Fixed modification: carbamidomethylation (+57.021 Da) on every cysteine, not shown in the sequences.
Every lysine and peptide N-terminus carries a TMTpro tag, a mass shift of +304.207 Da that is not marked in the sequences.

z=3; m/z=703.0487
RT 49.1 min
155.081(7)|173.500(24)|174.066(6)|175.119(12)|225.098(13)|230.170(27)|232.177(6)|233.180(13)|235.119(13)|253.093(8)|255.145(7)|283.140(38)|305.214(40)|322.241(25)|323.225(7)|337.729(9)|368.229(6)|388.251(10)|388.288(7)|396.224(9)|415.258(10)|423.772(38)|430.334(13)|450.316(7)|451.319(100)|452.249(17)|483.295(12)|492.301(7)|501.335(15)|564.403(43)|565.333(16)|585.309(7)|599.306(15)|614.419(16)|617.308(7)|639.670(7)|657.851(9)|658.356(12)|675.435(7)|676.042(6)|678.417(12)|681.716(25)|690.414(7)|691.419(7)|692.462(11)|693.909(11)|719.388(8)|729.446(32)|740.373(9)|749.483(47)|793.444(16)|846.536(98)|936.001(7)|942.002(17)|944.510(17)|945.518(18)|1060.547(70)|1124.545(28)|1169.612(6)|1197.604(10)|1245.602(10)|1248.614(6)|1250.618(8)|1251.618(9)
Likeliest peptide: M(ox)LLDSEDHPGQLK
Probability: 0.99
Modifications: oxidation on M1; Elemental formula: C79[13C]14H153N19[15N]4O29S; Explained intensity: 69%; Bonds covered: 10 of 12; Protein: Pyrroline-5-carboxylate reductase 2 (Pycr2, Q6AY23); Taxon: Rattus norvegicus; Neutral mass: 2106.124 Da; Order not fixed by the main ion series: S5-D7
Peak assignments:
155.081 → int(PG)
225.098 → int(DH-CO)
235.119 → int(HP)
253.093 → int(DH)
283.140 → int(PGQ)
305.214 → whole tag
396.224 → int(PGQL)
415.258 → y5-NH3^2
423.772 → y5^2
451.319 → y1
452.249 → b1
492.301 → y6^2
501.335 → b2-CH4SO
564.403 → y2
565.333 → b2
614.419 → b3-CH4SO
657.851 → y9^2
658.356 → y9^2 M+1
675.435 → y3-NH3
678.417 → b3
681.716 → p-CH4SO^3
692.462 → y3
729.446 → b4-CH4SO
749.483 → y4
793.444 → b4
846.536 → y5
945.518 → b6-CH4SO
1060.547 → b7-CH4SO
1124.545 → b7
1197.604 → b8-CH4SO

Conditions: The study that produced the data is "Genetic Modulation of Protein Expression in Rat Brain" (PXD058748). Material from Rattus norvegicus was analysed. Conditions of this sample: material: whole brain. Protein cleavage by trypsin. Instrument: Orbitrap Fusion, HCD.